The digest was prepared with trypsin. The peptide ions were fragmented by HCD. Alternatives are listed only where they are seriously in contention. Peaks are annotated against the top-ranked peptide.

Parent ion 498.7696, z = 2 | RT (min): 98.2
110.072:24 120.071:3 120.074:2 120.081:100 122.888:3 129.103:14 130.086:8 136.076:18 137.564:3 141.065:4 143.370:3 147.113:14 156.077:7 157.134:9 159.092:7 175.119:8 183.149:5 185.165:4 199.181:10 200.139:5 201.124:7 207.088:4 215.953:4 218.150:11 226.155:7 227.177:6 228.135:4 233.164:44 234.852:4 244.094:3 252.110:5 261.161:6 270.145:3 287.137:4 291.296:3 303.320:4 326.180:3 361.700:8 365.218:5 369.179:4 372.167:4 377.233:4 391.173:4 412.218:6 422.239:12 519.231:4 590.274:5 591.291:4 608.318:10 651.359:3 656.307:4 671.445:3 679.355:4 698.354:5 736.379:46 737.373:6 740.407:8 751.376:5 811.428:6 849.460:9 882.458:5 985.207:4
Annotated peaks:
147.113	y1 +K
218.150	y2 +A
365.218	y3 +F
422.239	y4 +G
608.318	y5 +W
679.355	y6 +A
736.379	y7 +G
849.460	y8 +L
261.161	b2 +FL
129.103	y1-H2O
130.086	y1-NH3
200.139	y2-H2O
201.124	y2-NH3
591.291	y5-NH3
233.164	a2
372.167	int GAWG
391.173	int WGF
120.081	imm(F)
159.092	imm(W)
Top candidate: FLGAWGFAK
Probability correct: 99%
Mods: none
Formula: C51H69N11O10
Precursor neutral mass: 995.525 Da
Order not shown by the fragments: none